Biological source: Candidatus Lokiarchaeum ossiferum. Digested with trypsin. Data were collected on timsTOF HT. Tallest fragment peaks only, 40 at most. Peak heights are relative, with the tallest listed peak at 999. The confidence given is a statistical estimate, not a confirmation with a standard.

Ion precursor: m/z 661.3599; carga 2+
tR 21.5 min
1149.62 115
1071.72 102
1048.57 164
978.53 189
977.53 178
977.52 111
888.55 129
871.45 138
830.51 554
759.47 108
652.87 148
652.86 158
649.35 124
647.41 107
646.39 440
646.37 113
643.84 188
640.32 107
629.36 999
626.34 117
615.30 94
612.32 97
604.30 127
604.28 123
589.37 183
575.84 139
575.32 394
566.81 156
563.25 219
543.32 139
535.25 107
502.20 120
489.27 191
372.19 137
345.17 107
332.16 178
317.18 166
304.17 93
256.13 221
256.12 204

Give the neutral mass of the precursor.
A neutral mass of 1320.705 Da follows from (m/z − 1.00728) × 2.

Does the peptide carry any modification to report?
Yes, namely oxidation on M5.

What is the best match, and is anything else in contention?
ATTAM[+15.9949]AIGSNIKK - confident

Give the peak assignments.
256.13 = b3-18; 317.18 = a4; 345.17 = b4; 372.19 = internal IGSN; 489.27 = y9^2; 535.25 = a6; 543.32 = y11-64^2; 563.25 = b6; 566.81 = y11-17^2; 575.32 = y11^2; 589.37 = y5; 629.36 = y6-17; 646.39 = y6; 652.86 = precursor-17^2; 759.47 = y7; 830.51 = y8; 977.53 = y9; 978.53 = y9 iso1; 1048.57 = y10; 1149.62 = y11

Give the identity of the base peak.
Ion y6-17 is the peak at m/z 629.36: the last 6 residues (GSNIKK), charge 1+ after loss of ammonia.

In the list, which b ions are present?
b4 and b6.

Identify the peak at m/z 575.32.
m/z 575.32 is assigned as y11^2, that is, the last 11 residues (TAMAIGSNIKK), charge 2+.

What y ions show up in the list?
y5, y6, y7, y8, y9, y10 and y11.